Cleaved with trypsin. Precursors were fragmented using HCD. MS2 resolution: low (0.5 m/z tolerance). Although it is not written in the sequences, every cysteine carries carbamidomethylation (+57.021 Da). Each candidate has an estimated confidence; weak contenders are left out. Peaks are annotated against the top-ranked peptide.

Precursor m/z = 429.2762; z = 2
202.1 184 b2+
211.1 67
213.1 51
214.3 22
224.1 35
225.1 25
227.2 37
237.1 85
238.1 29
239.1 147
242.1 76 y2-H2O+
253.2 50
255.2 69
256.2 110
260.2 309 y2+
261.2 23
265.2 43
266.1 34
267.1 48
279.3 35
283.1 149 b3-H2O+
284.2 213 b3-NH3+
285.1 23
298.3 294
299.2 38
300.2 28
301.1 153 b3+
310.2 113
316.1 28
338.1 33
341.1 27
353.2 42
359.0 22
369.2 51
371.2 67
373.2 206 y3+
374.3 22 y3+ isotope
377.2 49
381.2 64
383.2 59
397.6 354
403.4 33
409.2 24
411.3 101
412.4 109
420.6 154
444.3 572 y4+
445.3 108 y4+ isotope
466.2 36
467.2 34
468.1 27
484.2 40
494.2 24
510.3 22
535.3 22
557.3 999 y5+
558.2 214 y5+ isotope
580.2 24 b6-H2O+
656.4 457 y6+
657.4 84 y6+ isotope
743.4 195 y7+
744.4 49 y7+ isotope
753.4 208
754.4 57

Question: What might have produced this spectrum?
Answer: NSVIALLK [0.99]

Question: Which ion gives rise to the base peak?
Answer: The peak at m/z 557.3 is y5+: the last 5 residues (IALLK), charge 1+.